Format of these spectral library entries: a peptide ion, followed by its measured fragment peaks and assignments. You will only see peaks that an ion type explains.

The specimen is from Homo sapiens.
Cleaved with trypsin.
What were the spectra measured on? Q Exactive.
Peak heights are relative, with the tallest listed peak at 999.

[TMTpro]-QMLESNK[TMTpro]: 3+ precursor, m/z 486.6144
[305.214, 185] [intact tag],[405.281, 32] [a1],[433.273, 638] [b1],[451.320, 452] [y1],[536.318, 78] [a2],[548.336, 49] [y2-17],[564.313, 999] [b2],[565.364, 177] [y2],[635.366, 44] [y3-17],[649.403, 45] [a3],
[652.394, 344] [y3],[677.397, 336] [b3],[763.425, 105] [y4-18],[781.436, 163] [y4],[806.440, 170] [b4]
Match probability: 99%

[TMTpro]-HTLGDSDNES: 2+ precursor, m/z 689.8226
[317.110, 96] [internal SDN],[332.106, 80] [y3-17],[359.119, 81] [internal DNE],[414.277, 245] [a1],[442.271, 999] [b1],[446.145, 137] [y4-18],[515.324, 67] [a2],[525.308, 180] [b2-18],[628.407, 118] [a3],[637.298, 104] [b9^2+],
[638.392, 143] [b3-18],[656.402, 511] [b3],[713.424, 331] [b4],[828.449, 689] [b5],[915.481, 314] [b6],[1030.506, 551] [b7],[1144.549, 199] [b8]
Match probability: 99%

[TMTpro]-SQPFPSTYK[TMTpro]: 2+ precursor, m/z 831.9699
[305.213, 229] [intact tag],[392.246, 458] [b1],[451.318, 351] [y1],[520.305, 707] [b2],[736.429, 350] [a4],[764.421, 455] [b4],[899.510, 908] [y5],[1143.630, 999] [y7]
Match probability: 95%

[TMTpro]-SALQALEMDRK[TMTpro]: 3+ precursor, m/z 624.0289
[305.214, 999] [intact tag],[392.242, 439] [b1],[451.323, 969] [y1],[463.284, 482] [b2],[576.366, 813] [b3],[607.420, 524] [y2],[704.423, 897] [b4],[775.462, 988] [b5],[836.458, 424] [y4-17]
Match probability: 99%